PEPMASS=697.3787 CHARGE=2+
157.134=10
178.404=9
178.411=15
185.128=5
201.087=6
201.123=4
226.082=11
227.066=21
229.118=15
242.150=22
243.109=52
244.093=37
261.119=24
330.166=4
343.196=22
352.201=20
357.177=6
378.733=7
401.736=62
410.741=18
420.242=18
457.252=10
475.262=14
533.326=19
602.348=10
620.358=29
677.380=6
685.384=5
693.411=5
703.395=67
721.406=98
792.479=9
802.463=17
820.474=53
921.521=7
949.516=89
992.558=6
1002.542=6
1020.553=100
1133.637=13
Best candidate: [+304.2071]-DLSTVEALQN [secure, 99%]
Theoretical neutral mass: 1392.7421 Da; Share of listed intensity explained: 77%; Backbone bonds with an ion: 8 of 9; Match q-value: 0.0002; Neutral mass: 1392.743 Da; Peptide ends: one end was not made by the enzyme
Peak labels: 157.134 -> internal-AL-CO | 185.128 -> internal-AL | 201.087 -> internal-EA | 201.123 -> internal-LS | 229.118 -> internal-VE | 242.150 -> internal-LQ | 243.109 -> y2-H2O+ | 244.093 -> y2-NH3+ | 261.119 -> y2+ | 330.166 -> internal-TVE | 357.177 -> y3-NH3+ | 420.242 -> b1+ | 533.326 -> b2+ | 602.348 -> b3-H2O+ | 620.358 -> b3+ | 693.411 -> a4+ | 703.395 -> b4-H2O+ | 721.406 -> b4+ | 792.479 -> a5+ | 802.463 -> b5-H2O+ | 820.474 -> b5+ | 921.521 -> a6+ | 949.516 -> b6+ | 992.558 -> a7+ | 1002.542 -> b7-H2O+ | 1020.553 -> b7+ | 1133.637 -> b8+

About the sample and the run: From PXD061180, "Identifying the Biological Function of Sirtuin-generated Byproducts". The sample was prepared from Homo sapiens. The sample: strain: HCT116; material: cell lysate; extract: soluble fraction after 48-58 °C heat gradient; multiplexed treatments: water control, O-acetyl-ADP-ribose, ADP-ribose, nicotinamide, NAD, AMP (1 mM each). Enzymatic digestion was performed using trypsin. Instrument: Orbitrap Fusion Lumos; fragmentation: HCD.